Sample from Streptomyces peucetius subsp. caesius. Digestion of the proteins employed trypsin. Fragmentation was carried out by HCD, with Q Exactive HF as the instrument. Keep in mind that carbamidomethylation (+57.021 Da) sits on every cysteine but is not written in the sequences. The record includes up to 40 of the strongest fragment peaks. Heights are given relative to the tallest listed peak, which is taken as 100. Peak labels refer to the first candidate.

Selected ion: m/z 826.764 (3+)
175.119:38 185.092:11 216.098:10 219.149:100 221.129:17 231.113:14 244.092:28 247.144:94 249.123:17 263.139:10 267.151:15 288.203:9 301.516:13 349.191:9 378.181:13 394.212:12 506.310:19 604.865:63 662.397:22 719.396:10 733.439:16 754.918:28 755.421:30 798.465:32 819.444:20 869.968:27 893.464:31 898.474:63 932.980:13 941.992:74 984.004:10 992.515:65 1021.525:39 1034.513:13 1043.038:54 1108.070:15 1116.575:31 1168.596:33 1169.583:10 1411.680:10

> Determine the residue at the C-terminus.
R, arginine.

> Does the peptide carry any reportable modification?
The answer is no.

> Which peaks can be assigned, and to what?
y1 +R at 175.12, y11 2+ at 604.87, y13 2+ +ND at 719.40, y14 2+ +A at 754.92, y15 2+ +E at 819.44, y16 2+ +T at 869.97, y17 2+ +G at 898.47, y18 2+ +S at 941.99, y19 2+ +T at 992.52, y20 2+ +T at 1043.04, y21 2+ +F at 1116.58, b2 +VF at 247.14, b3 +F at 394.21, y18-H2O 2+ at 932.98, y19-NH3 2+ at 984.00, a2 at 219.15, int FT-CO at 221.13, int FT-H2O at 231.11, int FT at 249.12, y14 2+ isotope at 755.42

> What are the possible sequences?
VFFTTSGTEANDTALLLATGHRR
Certainty: high

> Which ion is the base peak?
At m/z 219.149: a2, corresponding to the first 2 residues (VF), charge 1+, minus CO.

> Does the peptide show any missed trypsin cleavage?
1, located after R22.